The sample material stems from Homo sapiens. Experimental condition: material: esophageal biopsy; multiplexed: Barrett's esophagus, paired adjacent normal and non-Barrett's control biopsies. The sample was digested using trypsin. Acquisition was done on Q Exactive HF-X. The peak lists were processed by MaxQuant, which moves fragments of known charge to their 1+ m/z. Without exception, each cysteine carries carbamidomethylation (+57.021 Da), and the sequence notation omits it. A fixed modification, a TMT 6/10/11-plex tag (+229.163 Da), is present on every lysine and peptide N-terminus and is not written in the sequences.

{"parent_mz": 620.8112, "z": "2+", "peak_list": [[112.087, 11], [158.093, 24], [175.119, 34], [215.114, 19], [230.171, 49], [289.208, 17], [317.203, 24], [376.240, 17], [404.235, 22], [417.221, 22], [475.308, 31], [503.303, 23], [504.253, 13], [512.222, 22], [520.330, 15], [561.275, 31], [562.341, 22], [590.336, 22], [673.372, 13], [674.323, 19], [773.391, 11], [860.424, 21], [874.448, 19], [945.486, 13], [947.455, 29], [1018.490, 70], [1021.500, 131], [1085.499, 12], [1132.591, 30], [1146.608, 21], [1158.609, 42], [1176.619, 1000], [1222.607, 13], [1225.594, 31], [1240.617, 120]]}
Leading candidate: SSVSM(ox)SGGAGR [0.90]
Modifications: oxidation on M5
Formula: C45[13C]4H86N15[15N]O19S
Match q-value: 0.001
Source protein: Keratin, type II cytoskeletal 4 (KRT4, P19013)
Organism: Homo sapiens
Specificity: one end was not made by the enzyme
Stretches of unproven order: G7-G10
Ions assigned: 1240.62 [precursor]; 230.17 [tag ion]; 175.12 [y1]; 475.31 [a3]; 158.09 [y1-17]; 317.20 [b1]; 503.30 [b3]; 404.24 [b2]; 562.34 [a4]; 417.22 [y5]; 590.34 [b4]; 860.42 [y10-64]; 874.45 [b8-64]; 215.11 [y2-17]; 674.32 [y8-64]; 376.24 [a2]; 289.21 [a1]; 673.37 [b5-64]; 945.49 [b9-64]; 504.25 [y6]; 773.39 [y9-64]; 112.09 [Imm-R-17]